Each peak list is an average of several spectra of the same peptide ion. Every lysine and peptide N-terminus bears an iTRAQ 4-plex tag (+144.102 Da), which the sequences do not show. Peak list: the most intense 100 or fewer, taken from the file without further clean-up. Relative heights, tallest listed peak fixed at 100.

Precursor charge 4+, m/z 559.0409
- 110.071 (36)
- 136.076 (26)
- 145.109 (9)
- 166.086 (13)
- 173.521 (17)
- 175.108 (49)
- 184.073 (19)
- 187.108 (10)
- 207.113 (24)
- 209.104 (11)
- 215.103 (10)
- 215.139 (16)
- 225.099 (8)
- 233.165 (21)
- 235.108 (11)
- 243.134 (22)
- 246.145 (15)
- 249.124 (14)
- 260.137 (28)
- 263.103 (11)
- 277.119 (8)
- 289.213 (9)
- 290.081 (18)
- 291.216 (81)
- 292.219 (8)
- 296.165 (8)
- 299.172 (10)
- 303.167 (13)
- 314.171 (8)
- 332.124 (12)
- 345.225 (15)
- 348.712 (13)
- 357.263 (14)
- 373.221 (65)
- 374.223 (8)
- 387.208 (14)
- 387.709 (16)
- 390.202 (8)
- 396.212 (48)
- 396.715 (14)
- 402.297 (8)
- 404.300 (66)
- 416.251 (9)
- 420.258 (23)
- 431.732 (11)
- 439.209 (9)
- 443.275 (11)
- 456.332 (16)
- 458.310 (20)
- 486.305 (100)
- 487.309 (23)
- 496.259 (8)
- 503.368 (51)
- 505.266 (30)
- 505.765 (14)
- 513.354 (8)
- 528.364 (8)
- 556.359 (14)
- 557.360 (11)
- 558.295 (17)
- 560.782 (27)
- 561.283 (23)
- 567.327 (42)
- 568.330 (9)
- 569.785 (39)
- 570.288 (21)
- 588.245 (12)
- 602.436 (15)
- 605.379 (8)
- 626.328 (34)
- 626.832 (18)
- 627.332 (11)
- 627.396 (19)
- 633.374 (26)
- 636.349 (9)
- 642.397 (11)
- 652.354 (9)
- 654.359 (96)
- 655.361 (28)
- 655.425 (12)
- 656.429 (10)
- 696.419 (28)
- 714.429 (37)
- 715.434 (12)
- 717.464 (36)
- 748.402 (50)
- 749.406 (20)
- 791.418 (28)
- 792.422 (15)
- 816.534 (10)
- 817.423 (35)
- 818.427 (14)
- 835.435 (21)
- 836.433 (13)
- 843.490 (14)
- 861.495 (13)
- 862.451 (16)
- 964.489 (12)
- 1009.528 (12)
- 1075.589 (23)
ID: DILFDSFIEFAHSFEK
Match confidence: 99%
Monoisotopic mass: 2232.1347 Da; Order not shown by the fragments: none
Peak identities:
imm. H 110.071
cleaved tag 145.109
int(SF-CO) 207.113
int(AH) 209.104
int(IE-CO) 215.139
int(HS) 225.099
int(SF) 235.108
int(IE) 243.134
int(EF-CO) 249.124
b1 260.137
int(FD) 263.103
int(EF) 277.119
y1 291.216
y1 isotope 292.219
a2 345.225
b2 373.221
b2 isotope 374.223
y5-H2O^2+ 387.208
int(FIE) 390.202
y5^2+ 396.212
y5^2+ isotope 396.715
y2 420.258
y6^2+ 431.732
a3 458.310
b3 486.305
b3 isotope 487.309
y7-H2O^2+ 496.259
y7^2+ 505.266
y7^2+ isotope 505.765
y8-H2O^2+ 560.782
y8-H2O^2+ isotope 561.283
y3 567.327
y3 isotope 568.330
y8^2+ 569.785
y8^2+ isotope 570.288
a4 605.379
y9^2+ 626.328
y9^2+ isotope 626.832
y9^2+ 2nd isotope 627.332
b4 633.374
y4-H2O 636.349
y4 654.359
y4 isotope 655.361
b5 748.402
b5 isotope 749.406
y5 791.418
y5 isotope 792.422
b6-H2O 817.423
b6-H2O isotope 818.427
b6 835.435
b6 isotope 836.433
y6 862.451
b7-H2O 964.489
y7 1009.528

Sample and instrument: Taxon: Plasmodium falciparum. The fragments were produced by HCD.